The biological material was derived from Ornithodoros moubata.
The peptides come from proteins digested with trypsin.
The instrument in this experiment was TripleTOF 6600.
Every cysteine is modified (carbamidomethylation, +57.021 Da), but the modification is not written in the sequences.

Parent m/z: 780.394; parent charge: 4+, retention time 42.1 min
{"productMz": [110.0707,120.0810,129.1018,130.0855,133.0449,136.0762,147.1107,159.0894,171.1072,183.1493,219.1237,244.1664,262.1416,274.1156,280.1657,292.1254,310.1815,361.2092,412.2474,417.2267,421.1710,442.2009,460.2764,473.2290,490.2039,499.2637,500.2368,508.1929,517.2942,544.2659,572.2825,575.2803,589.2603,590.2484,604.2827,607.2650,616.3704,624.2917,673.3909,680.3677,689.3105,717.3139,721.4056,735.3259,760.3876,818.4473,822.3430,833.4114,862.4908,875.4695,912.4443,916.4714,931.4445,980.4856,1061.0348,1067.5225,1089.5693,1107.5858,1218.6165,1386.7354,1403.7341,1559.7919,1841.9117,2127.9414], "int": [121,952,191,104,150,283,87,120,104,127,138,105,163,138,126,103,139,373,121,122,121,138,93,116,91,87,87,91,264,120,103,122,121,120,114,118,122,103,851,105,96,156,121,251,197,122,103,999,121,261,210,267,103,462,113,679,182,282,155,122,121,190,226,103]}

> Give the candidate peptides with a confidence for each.
FGSESVQPATSAAIHLTGSPLSFCGVGVVDK, near certain, 99%

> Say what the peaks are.
147.1107 is y1 | 262.1416 is y2 | 361.2092 is y3 | 460.2764 is y4 | 517.2942 is y5 | 616.3704 is y6 | 673.3909 is y7 | 833.4114 is y8 | 980.4856 is y9 | 1067.5225 is y10 | 292.1254 is b3 | 421.1710 is b4 | 607.2650 is b6 | 735.3259 is b7 | 1841.9117 is b19 | 129.1018 is y1-H2O | 130.0855 is y1-NH3 | 274.1156 is b3-H2O | 589.2603 is b6-H2O | 717.3139 is b7-H2O | 912.4443 is b19-H2O^2+ | 1061.0348 is b22-H2O^2+ | 110.0707 is imm H | 120.0810 is imm F

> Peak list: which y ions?
y1, y2, y3, y4, y5, y6, y7, y8, y9 and y10.